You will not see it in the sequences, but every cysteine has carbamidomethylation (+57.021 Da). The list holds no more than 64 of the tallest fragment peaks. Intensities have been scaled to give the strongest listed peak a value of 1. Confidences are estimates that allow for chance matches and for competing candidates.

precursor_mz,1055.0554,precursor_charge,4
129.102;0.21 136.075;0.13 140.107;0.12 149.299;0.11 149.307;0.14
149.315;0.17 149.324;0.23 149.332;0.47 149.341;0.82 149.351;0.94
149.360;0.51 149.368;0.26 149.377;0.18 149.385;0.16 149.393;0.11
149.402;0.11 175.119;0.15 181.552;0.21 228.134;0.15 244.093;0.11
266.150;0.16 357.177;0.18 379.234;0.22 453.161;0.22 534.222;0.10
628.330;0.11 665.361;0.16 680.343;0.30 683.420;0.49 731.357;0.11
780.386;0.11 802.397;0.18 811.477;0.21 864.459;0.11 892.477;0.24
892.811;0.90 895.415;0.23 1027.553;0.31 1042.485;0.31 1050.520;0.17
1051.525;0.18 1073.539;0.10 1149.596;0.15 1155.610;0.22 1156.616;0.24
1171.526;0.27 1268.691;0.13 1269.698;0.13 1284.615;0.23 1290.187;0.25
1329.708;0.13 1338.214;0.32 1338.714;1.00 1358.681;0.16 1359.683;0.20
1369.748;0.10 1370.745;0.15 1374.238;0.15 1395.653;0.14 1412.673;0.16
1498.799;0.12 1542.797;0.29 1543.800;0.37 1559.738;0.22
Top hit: INELTGIKESDTGLAPPALWDLAADKQTLQSEQPLQVAR
Conf.: good
Close rivals: none close
Calculated monoisotopic mass: 4216.2016 Da
Precursor error: -2.1 ppm
Share of listed intensity explained: 32%
Bond coverage: 12 of 38
Protein match: 26S proteasome regulatory subunit 7 (PSMC2, P35998)
Species: Homo sapiens
Precursor neutral mass: 4216.192 Da
Fragment matches: {"y1": 175.12, "b2": 228.13, "int. APP": 266.15, "b3": 357.18, "int. LAPP": 379.23, "b6": 628.33, "int. PPALWD": 680.34, "y6": 683.42, "y7": 811.48, "y24^3": 892.48, "y9": 1027.55, "y10": 1155.61, "y10+i": 1156.62, "y11": 1268.69, "y11+i": 1269.70, "y24-NH3^2": 1329.71, "y24^2": 1338.21, "b13": 1358.68, "b13+i": 1359.68, "y12": 1369.75, "y12+i": 1370.75, "b15": 1542.80, "b15+i": 1543.80}

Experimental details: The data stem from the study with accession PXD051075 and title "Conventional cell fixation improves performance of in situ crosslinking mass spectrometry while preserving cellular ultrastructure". The study's record names Escherichia coli and Homo sapiens. Conditions of this sample: strain: A549; material: cells; treatment: no fixation; dose: 1 mM labeling reagent; time: 30 min labeling; medium: Ham's F-12K with 10% FBS. The proteins underwent trypsin digestion. Mass spectrometer Orbitrap Eclipse, fragmentation HCD.